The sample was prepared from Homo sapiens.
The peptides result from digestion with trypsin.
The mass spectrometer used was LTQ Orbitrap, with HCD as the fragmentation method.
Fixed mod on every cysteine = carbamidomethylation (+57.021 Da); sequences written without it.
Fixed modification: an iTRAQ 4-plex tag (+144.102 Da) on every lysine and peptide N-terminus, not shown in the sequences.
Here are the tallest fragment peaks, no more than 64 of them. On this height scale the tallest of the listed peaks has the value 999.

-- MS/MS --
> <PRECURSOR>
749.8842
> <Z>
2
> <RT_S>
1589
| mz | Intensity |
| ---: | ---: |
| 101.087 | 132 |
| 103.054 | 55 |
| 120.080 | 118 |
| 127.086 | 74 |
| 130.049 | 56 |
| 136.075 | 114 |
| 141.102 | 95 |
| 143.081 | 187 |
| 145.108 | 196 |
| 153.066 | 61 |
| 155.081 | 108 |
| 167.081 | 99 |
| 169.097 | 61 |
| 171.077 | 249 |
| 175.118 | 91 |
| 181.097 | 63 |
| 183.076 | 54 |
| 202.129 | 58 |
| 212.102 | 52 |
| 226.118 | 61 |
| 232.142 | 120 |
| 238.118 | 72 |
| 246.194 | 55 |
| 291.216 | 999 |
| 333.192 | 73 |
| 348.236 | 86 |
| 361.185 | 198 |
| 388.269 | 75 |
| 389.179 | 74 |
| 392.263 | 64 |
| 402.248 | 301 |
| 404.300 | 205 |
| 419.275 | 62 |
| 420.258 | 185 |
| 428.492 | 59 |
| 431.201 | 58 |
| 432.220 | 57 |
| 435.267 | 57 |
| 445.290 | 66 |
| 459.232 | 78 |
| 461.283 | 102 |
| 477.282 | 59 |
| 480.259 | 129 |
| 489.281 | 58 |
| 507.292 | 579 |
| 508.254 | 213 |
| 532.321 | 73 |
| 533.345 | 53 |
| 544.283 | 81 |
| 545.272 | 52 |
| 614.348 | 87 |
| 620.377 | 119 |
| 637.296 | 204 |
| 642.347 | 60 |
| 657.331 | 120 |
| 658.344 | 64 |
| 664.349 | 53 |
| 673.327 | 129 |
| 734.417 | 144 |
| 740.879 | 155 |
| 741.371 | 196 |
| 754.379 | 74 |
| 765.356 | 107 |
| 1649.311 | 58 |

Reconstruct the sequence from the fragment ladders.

For the precursor at m/z 749.8842 in charge state 2+, the neutral mass is 1497.754 Da.

The y series is read from the C-terminus and starts from water plus a proton (19.018):
y1 291.216: +272.198 = K(+144.10)
y2 420.258: +129.042 = E
y3 507.292: +87.034 = S
y4 620.377: +113.085 = L/I
y5 734.417: +114.040 = N
From the last y ion up to MH+: 764.34 = an open gap

From the N-terminus, the b series, with one proton (1.007) as its origin:
b1 232.142: +231.135 = S with the terminal +144.10
b2 361.185: +129.043 = E
b3 508.254: +147.069 = F
b4 637.296: +129.042 = E
b5 765.356: +128.060 = Q

The sequence assigned to this spectrum is SEFEQNLSEK, and its computed mass is 1497.755 Da. The masses do not tell L from I, so that choice is not read from the ladders.

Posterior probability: 99%
Matched peaks: imm F = 120.080 | b(1) = 232.142 | y(1) = 291.216 | a(2) = 333.192 | b(2) = 361.185 | y(2)-H2O = 402.248 | y(2) = 420.258 | a(3) = 480.259 | y(3)-H2O = 489.281 | y(3) = 507.292 | b(3) = 508.254 | y(4) = 620.377 | b(4) = 637.296 | y(5) = 734.417 | prec-H2O²⁺ = 740.879 | prec-NH3²⁺ = 741.371 | b(5) = 765.356